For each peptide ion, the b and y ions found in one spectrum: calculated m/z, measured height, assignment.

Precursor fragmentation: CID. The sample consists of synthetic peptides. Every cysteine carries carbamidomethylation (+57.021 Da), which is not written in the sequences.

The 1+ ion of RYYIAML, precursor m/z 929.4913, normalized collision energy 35
320.17=5% = b2
447.26=2% = y4
483.24=13% = b3
596.32=20% = b4
610.33=8% = y5
667.36=34% = b5
773.39=3% = y6
798.40=100% = b6

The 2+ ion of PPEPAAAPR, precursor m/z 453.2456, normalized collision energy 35
175.12=3% = y1
195.11=5% = b2
243.15=3% = y5 2+
272.17=8% = y2
291.67=27% = y6 2+
324.16=24% = b3
343.21=10% = y3
356.19=1% = y7 2+
404.72=46% = y8 2+
414.25=7% = y4
421.21=8% = b4
485.28=7% = y5
492.25=2% = b5
563.28=4% = b6
582.34=100% = y6
634.32=6% = b7
711.38=15% = y7
731.37=2% = b8
808.43=23% = y8

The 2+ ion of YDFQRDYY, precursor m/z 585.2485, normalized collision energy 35
182.08=23% = y1
279.10=41% = b2
345.14=16% = y2
355.67=2% = b5 2+
413.18=6% = b6 2+
426.17=10% = b3
446.20=22% = y6 2+
460.17=3% = y3
494.71=73% = b7 2+
503.72=2% = y7 2+
554.22=23% = b4
616.27=31% = y4
710.33=17% = b5
744.33=28% = y5
825.35=33% = b6
891.40=70% = y6
988.42=100% = b7
1006.43=14% = y7

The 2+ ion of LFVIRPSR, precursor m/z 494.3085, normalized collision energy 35
175.12=33% = y1
258.16=4% = y4 2+
261.16=100% = b2
262.15=15% = y2
315.21=22% = b5 2+
359.20=93% = y3
360.23=48% = b3
364.23=39% = y6 2+
437.77=36% = y7 2+
473.31=16% = b4
515.30=13% = y4
628.39=24% = y5
629.41=67% = b5
726.47=6% = b6
727.46=33% = y6
813.50=42% = b7
874.53=4% = y7

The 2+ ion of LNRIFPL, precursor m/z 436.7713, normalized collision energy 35
132.10=1% = y1
229.15=81% = y2
323.21=1% = y5 2+
371.22=64% = b6 2+
376.22=8% = y3
380.23=6% = y6 2+
384.24=2% = b3
497.32=7% = b4
644.39=100% = b5
645.41=34% = y5
741.44=5% = b6
759.45=2% = y6

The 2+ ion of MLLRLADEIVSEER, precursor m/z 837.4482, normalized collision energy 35
304.16=12% = y2
358.22=1% = b3
514.32=6% = b4
520.24=4% = y4
619.30=4% = y5
627.40=2% = b5
658.84=1% = y11 2+
698.44=4% = b6
715.39=5% = y12 2+
732.39=12% = y6
771.93=2% = y13 2+
813.47=100% = b7
861.43=89% = y7
942.51=12% = b8
976.46=9% = y8
1047.50=11% = y9
1055.59=8% = b9
1154.66=12% = b10
1160.58=15% = y10
1241.69=3% = b11
1370.73=25% = b12
1499.78=11% = b13

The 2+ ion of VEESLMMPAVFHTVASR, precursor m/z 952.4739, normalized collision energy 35
333.19=1% = y3
358.16=1% = b3
432.26=1% = y4
445.19=3% = b4
533.30=3% = y5
542.80=4% = y10 2+
558.28=3% = b5
608.32=2% = y11 2+
670.36=7% = y6
673.84=4% = y12 2+
689.32=8% = b6
730.38=3% = y13 2+
773.90=7% = y14 2+
817.43=15% = y7
820.36=6% = b7
821.90=2% = b15 2+
838.42=8% = y15 2+
916.50=4% = y8
917.41=2% = b8
987.54=3% = y9
988.45=2% = b9
1084.59=100% = y10
1087.52=2% = b10
1215.63=31% = y11
1346.67=18% = y12
1371.64=2% = b12
1459.75=2% = y13
1472.69=1% = b13
1571.76=2% = b14

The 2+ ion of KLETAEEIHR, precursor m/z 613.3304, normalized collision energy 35
175.12=9% = y1
242.19=9% = b2
312.18=14% = y2
371.23=14% = b3
425.26=27% = y3
428.22=14% = y7 2+
457.75=5% = b8 2+
472.28=9% = b4
492.74=18% = y8 2+
526.27=9% = b9 2+
543.31=14% = b5
549.28=59% = y9 2+
554.30=32% = y4
672.36=14% = b6
683.35=41% = y5
754.38=50% = y6
801.40=32% = b7
855.43=91% = y7
914.48=18% = b8
984.47=100% = y8
1051.54=32% = b9
1097.56=77% = y9

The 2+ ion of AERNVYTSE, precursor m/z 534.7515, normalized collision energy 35
201.09=7% = b2
235.09=70% = y2
236.12=2% = b4 2+
336.14=50% = y3
357.19=12% = b3
367.19=4% = b6 2+
417.71=6% = b7 2+
434.71=1% = y7 2+
461.22=30% = b8 2+
471.23=7% = b4
499.20=57% = y4
570.30=49% = b5
598.27=2% = y5
712.31=5% = y6
733.36=95% = b6
834.41=100% = b7
868.42=9% = y7
921.44=42% = b8

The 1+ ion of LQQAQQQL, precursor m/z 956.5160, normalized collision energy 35
370.21=12% = b3
388.22=7% = y3
441.25=10% = b4
516.28=13% = y4
569.30=39% = b5
587.31=20% = y5
697.36=61% = b6
715.37=46% = y6
825.42=100% = b7
843.43=8% = y7

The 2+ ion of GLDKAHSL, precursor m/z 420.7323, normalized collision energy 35
132.10=3% = y1
171.11=19% = b2
219.13=39% = y2
278.17=3% = y5 2+
286.14=6% = b3
311.67=23% = b6 2+
335.68=23% = y6 2+
355.19=100% = b7 2+
356.19=6% = y3
392.22=10% = y7 2+
427.23=3% = y4
485.27=6% = b5
555.32=16% = y5
622.33=55% = b6
670.35=58% = y6
709.36=3% = b7

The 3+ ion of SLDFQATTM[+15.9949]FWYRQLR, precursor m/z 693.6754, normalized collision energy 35
201.12=1% = b2
316.15=7% = b3
368.22=1% = y5 2+
461.26=1% = y6 2+
463.22=4% = b4
534.79=2% = y7 2+
591.28=5% = b5
608.31=4% = y8 2+
658.83=9% = y9 2+
662.31=6% = b6
709.36=23% = y10 2+
744.87=49% = y11 2+
808.90=38% = y12 2+
882.44=29% = y13 2+
939.95=100% = y14 2+